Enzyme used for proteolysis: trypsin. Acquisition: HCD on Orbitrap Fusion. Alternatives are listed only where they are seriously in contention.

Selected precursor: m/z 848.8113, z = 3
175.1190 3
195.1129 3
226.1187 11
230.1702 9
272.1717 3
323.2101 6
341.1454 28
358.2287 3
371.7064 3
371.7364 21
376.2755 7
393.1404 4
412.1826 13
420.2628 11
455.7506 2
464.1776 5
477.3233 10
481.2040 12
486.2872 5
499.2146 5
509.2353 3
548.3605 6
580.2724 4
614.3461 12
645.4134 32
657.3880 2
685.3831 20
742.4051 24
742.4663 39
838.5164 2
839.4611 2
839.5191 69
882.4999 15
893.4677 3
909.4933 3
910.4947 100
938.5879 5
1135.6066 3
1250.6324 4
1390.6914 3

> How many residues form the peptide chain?
Residue count: 21.

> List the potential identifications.
(tmt)-QQQAGPAPQDASVVVPPPATK(tmt)
ID confidence: 99%

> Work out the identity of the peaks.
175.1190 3 none
195.1129 3 int PP
226.1187 11 int PQ
230.1702 9 cleaved tag
272.1717 3 none
323.2101 6 y4²⁺
341.1454 28 int PQD
358.2287 3 b1
371.7064 3 none
371.7364 21 y5²⁺
376.2755 7 y1
393.1404 4 none
412.1826 13 int APQD
420.2628 11 y6²⁺
455.7506 2 none
464.1776 5 none
477.3233 10 y2
481.2040 12 none
486.2872 5 b2
499.2146 5 int PQDAS
509.2353 3 int PAPQD
548.3605 6 y3
580.2724 4 int PAPQDA
614.3461 12 b3
645.4134 32 y4
657.3880 2 a4
685.3831 20 b4
742.4051 24 b5
742.4663 39 y5
838.5164 2 none
839.4611 2 b6
839.5191 69 y6
882.4999 15 a7
893.4677 3 b7-NH3
909.4933 3 none
910.4947 100 b7
938.5879 5 y7
1135.6066 3 b9
1250.6324 4 b10
1390.6914 3 b12-H2O